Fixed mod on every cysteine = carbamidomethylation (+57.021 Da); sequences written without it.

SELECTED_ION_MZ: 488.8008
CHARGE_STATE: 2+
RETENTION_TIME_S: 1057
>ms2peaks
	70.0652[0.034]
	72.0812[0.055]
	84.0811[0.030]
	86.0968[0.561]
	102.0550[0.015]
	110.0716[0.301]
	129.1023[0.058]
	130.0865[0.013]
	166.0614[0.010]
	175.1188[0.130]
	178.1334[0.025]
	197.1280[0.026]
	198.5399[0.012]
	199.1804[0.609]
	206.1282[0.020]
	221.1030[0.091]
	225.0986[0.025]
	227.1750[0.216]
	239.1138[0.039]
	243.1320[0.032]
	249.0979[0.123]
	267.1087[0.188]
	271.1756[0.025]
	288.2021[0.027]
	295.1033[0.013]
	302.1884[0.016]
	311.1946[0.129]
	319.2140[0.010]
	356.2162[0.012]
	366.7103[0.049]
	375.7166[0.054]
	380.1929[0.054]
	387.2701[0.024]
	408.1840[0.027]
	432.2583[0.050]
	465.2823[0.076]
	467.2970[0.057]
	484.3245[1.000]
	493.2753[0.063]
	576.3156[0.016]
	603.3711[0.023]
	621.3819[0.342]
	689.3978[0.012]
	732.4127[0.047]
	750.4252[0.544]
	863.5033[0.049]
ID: LIEHPVIR
Match confidence: 99%
Other contenders: none
Mods: none; Elemental formula: C45H77N13O11; Error: +0.5 ppm; Intensity explained: 93%; Cleavages seen: 7 of 7; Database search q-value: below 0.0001; Species: Sordaria macrospora; Precursor neutral mass: 975.587 Da
Peak identities: {"484.3245": "y4", "199.1804": "a2", "86.0968": "imm(L/I)", "750.4252": "y6", "621.3819": "y5", "110.0716": "imm(H)", "227.1750": "b2", "267.1087": "internal-EH", "175.1188": "y1", "311.1946": "y5++", "249.0979": "internal-EH-H2O", "465.2823": "a4", "493.2753": "b4", "467.2970": "y4-NH3", "72.0812": "imm(V)", "380.1929": "internal-IEH", "375.7166": "y6++", "432.2583": "y7++", "366.7103": "y6-H2O++", "863.5033": "y7", "732.4127": "y6-H2O", "239.1138": "internal-EH-CO", "70.0652": "imm(P)", "243.1320": "internal-IE", "288.2021": "y2", "197.1280": "internal-PV", "271.1756": "y2-NH3", "387.2701": "y3", "102.0550": "imm(E)", "689.3978": "b6", "356.2162": "b3"}

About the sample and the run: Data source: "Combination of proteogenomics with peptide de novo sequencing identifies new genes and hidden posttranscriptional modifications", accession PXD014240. The sample under study is from Sordaria macrospora. The sample: strain: R19027 (wild type); genotype: wild type; genome: PRJNA391581; material: mycelium; time: 7 days; medium: BMM liquid medium; method: trypsin digestion, pH 8. The peptides result from digestion with trypsin.